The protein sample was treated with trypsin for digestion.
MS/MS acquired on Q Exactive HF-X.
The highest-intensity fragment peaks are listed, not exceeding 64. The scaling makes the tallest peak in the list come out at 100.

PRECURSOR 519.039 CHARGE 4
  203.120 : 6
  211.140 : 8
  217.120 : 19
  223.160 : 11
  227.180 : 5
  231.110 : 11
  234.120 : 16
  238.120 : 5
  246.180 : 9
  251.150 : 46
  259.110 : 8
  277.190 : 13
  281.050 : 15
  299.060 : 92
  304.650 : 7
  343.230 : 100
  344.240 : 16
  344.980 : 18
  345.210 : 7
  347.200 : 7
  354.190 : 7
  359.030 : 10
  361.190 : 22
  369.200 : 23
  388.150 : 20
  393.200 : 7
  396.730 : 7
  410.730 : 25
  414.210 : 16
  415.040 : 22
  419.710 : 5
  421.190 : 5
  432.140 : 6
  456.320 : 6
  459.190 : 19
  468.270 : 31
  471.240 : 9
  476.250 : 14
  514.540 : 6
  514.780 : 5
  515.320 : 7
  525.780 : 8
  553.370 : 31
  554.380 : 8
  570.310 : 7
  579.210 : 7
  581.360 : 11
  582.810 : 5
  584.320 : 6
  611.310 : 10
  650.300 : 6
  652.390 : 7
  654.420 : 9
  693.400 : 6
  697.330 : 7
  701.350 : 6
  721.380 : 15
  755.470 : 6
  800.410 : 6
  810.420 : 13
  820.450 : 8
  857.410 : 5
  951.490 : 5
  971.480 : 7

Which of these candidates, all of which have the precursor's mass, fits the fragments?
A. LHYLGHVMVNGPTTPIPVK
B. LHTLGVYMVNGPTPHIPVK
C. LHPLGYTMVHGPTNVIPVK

Answer: A
Matched b and y ions: 19 for A, 4 for B and 4 for C.

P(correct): 99%
Peak annotations: 246.180 is y(2), 343.230 is y(3), 456.320 is y(4), 553.370 is y(5), 277.190 is y(5)^2, 654.420 is y(6), 755.470 is y(7), 251.150 is b(2), 414.210 is b(3), 584.320 is b(5), 721.380 is b(6), 361.190 is b(6)^2, 820.450 is b(7), 410.730 is b(7)^2, 951.490 is b(8), 476.250 is b(8)^2, 525.780 is b(9)^2, 582.810 is b(10)^2, 611.310 is b(11)^2, 701.350 is b(13)-18^2, 800.410 is b(15)-18^2, 514.540 is precursor-18^4, 514.780 is precursor-17^4